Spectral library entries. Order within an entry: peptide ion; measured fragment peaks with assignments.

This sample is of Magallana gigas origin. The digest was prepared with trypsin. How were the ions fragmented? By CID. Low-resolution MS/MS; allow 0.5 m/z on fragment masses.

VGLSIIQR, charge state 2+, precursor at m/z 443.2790
(270.2, 8)[b3] (285.4, 9) (303.3, 17)[y2]
(335.4, 8) (339.2, 16) (357.5, 8)[b4]
(365.5, 39)[y6++] (372.3, 9) (383.1, 10)
(384.7, 10) (386.8, 16) (406.4, 10)
(407.2, 7) (408.3, 7) (410.6, 15)
(416.4, 100)[y3] (417.4, 11)[y3 isotope] (419.1, 13)
(420.8, 15) (425.3, 27) (426.1, 20)
(426.9, 10) (429.5, 10) (431.0, 19)
(433.8, 71)[p-H2O++] (434.6, 63) (436.6, 14)
(452.2, 20) (456.6, 7) (463.9, 12)
(470.3, 18)[b5] (473.0, 36) (475.7, 8)
(476.7, 10) (478.9, 8) (487.6, 8)
(490.1, 12) (499.1, 15) (501.9, 8)
(506.1, 20) (508.1, 10) (514.6, 12)
(529.4, 35)[y4] (532.6, 17) (533.4, 11)
(541.5, 11) (550.4, 11) (556.5, 11)
(563.7, 7) (570.2, 11) (578.1, 15)
(581.8, 9) (583.4, 8)[b6] (585.4, 14)
(606.8, 9) (609.5, 8) (616.4, 90)[y5]
(617.6, 13)[y5 isotope] (650.4, 8) (711.5, 14)[b7]
(729.6, 16)[y6] (755.7, 10) (782.1, 7)
(786.4, 19)
Estimated confidence: 0.99